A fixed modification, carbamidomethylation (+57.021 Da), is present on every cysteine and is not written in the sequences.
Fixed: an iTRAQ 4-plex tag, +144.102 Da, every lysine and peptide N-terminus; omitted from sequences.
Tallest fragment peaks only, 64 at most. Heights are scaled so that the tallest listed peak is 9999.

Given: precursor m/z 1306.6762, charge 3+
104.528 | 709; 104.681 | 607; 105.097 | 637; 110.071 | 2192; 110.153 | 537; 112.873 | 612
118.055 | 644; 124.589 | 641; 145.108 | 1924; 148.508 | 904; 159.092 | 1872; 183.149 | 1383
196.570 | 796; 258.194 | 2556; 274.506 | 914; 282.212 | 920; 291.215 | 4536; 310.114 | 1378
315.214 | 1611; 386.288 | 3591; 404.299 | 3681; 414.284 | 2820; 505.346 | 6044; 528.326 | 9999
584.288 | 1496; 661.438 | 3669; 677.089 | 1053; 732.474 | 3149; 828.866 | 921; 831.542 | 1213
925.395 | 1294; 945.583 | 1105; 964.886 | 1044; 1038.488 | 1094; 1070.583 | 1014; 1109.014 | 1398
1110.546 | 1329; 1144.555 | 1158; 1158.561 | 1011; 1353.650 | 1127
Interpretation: LGVNPTSCHGWVLGEHGDSSVPIWSGVNVAGVTLK
Confidence: high
Other contenders: -
Calculated monoisotopic mass: 3917.0138 Da
Cleavages seen: 14 of 34
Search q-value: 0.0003
Taxon: Mus musculus
Measured neutral mass: 3917.007 Da
Residues whose order the peaks leave open: P5-H9, V12-V27, G31-V32
Interpreted peaks: y1 (291.215), y2 (404.299), y3 (505.346), y5 (661.438), y6 (732.474), y7 (831.542), y8 (945.583), b1 (258.194), b2 (315.214), b3 (414.284), b4 (528.326), b9 (1110.546), b10^2 (584.288), b11 (1353.650), b20-H2O^2 (1109.014), b21-H2O^2 (1158.561), a3 (386.288), internal HGD (310.114), immonium H (110.071), immonium W (159.092), tag ion (145.108)

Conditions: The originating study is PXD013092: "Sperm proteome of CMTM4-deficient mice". Material from Mus musculus was analysed. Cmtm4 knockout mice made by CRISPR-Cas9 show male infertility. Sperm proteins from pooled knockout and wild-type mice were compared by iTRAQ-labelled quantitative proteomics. Sample conditions: material: sperm; itraq mix: Cmtm4 knockout and wild type. Protein digestion was performed with trypsin. Analysis was carried out on Q Exactive.